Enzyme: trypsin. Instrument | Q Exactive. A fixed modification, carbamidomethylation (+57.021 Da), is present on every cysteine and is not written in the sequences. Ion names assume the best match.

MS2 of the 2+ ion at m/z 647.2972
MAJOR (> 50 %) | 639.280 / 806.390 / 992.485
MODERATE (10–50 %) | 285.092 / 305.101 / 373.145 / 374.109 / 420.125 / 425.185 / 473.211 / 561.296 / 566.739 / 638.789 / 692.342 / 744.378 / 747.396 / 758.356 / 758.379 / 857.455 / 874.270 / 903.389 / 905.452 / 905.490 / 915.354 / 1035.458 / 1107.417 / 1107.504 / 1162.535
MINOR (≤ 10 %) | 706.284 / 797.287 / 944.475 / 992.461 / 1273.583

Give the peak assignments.
561.296 y5+; 638.789 precursor-NH3++; 692.342 y6+; 806.390 y7+; 905.452 y8+; 992.485 y9+; 1107.504 y10+

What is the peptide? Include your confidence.
WDSVNMESVAR - very strong, 99%

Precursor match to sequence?
Calculation gives m/z 647.2982, hence an error of -1.6 ppm.

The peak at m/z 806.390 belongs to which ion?
It is y7+ at m/z 806.390: the last 7 residues (NMESVAR), charge 1+.

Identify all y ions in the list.
y5, y6, y7, y8, y9 and y10.